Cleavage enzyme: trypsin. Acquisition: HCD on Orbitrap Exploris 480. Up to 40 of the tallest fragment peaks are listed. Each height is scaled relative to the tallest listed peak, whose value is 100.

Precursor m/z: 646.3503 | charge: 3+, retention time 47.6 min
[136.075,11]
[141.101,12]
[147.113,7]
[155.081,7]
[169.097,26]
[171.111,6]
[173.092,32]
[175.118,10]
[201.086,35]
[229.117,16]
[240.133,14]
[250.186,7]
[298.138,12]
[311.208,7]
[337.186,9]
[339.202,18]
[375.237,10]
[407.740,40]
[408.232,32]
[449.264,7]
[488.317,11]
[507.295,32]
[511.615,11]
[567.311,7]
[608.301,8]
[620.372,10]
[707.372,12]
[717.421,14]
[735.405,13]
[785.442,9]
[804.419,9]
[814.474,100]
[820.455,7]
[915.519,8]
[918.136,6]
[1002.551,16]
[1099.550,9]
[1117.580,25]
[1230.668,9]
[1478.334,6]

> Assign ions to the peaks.
| m/z | ion |
|---|---|
| 141.101 | int(PA-CO) |
| 169.097 | int(PA) |
| 171.111 | int(AV) |
| 173.092 | a2 |
| 175.118 | y1 |
| 201.086 | b2 |
| 229.117 | int(ID) |
| 240.133 | int(APA) |
| 298.138 | b3 |
| 337.186 | int(PAPA) |
| 339.202 | int(PAAV) |
| 375.237 | y3 |
| 407.740 | y7^2+ |
| 449.264 | y8-H2O^2+ |
| 488.317 | y4 |
| 567.311 | int(PAAVID) |
| 608.301 | b7 |
| 707.372 | b8 |
| 717.421 | y6 |
| 814.474 | y7 |
| 820.455 | b9 |
| 915.519 | y8 |
| 1002.551 | y9 |
| 1117.580 | y10 |
| 1230.668 | y11 |

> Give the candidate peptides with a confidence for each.
AEPAPAAVIDSTPTQLSLR (almost certain, 99%)

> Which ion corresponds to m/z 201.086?
That peak, m/z 201.086, is b2: the first 2 residues (AE), charge 1+.

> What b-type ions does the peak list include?
b2, b3, b7, b8 and b9.

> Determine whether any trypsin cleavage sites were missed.
None.

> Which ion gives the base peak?
You are looking at y7 at m/z 814.474, which corresponds to the last 7 residues (PTQLSLR), charge 1+.